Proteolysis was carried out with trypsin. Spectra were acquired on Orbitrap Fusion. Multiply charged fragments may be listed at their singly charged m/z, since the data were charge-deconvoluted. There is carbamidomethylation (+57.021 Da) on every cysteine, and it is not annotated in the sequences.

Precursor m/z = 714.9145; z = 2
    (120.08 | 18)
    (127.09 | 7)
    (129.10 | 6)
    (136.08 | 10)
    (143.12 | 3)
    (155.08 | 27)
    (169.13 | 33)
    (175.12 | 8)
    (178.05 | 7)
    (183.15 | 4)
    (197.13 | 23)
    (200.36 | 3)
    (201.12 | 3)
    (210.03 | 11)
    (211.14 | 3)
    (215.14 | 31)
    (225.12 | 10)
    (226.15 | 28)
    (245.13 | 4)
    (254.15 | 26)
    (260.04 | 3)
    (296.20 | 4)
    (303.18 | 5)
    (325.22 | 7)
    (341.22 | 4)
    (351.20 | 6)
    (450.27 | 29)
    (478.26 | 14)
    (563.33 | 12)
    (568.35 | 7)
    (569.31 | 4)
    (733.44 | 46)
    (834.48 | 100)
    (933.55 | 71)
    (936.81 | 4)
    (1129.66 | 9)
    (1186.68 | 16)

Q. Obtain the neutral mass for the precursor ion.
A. That works out to 1427.814 Da: (m/z − 1.00728) × 2.

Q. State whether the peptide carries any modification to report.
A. Negative.

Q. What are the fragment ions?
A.
175.12  y1 +R
303.18  y3 +AG
563.33  y5 +LF
733.44  y7 +GL
834.48  y8 +T
933.55  y9 +V
1129.66  y11 +PV
1186.68  y12 +G
225.12  b2-H2O
478.26  b5-H2O
215.14  a2
127.09  int(GP-CO)
155.08  int(GP)
169.13  int(PV-CO)
197.13  int(PV)
201.12  int(VT)
254.15  int(GPV)
120.08  imm(F)

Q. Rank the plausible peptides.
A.
1. ELGPVVTGLLFAGR (99%)